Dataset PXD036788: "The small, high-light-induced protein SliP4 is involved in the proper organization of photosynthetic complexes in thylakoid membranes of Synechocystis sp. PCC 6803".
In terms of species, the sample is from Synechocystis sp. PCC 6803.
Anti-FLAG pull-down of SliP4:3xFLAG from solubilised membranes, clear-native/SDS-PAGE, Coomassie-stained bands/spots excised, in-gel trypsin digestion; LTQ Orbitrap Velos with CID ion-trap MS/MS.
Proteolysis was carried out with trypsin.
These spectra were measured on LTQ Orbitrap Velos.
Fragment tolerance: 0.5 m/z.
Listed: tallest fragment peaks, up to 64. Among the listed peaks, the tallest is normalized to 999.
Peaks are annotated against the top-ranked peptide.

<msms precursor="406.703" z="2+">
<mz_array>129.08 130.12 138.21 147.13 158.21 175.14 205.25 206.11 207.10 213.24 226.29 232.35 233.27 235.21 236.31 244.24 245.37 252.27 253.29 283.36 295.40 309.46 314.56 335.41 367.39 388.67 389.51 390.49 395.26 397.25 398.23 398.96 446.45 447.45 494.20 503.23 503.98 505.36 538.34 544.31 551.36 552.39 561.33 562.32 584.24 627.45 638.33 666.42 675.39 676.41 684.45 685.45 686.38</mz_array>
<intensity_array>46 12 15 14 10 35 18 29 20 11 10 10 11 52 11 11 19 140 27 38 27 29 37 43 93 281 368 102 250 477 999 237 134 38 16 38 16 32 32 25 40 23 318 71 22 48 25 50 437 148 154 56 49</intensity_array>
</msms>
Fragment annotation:
* 175.14 = y1
* 446.45 = y4
* 561.33 = y5
* 675.39 = y6
* 252.27 = b2
* 367.39 = b3
* 551.36 = b5
* 638.33 = b6
* 544.31 = y5-NH3
* 235.21 = b2-NH3
* 397.25 = parent-H2O^2
* 447.45 = y4+i
* 562.32 = y5+i
* 676.41 = y6+i
Rank 1: HNDALSR (98%)
Modifications: none
Formula: C32H53N13O12
Calculated monoisotopic mass: 811.3937 Da
Intensity explained: 39%
Bonds covered: 5 of 6
Protein match: Glycogen synthase 1 (glgA1, P74521)
Position in protein: 336-342
Organism: Synechocystis sp.
Termini: one end was not made by the enzyme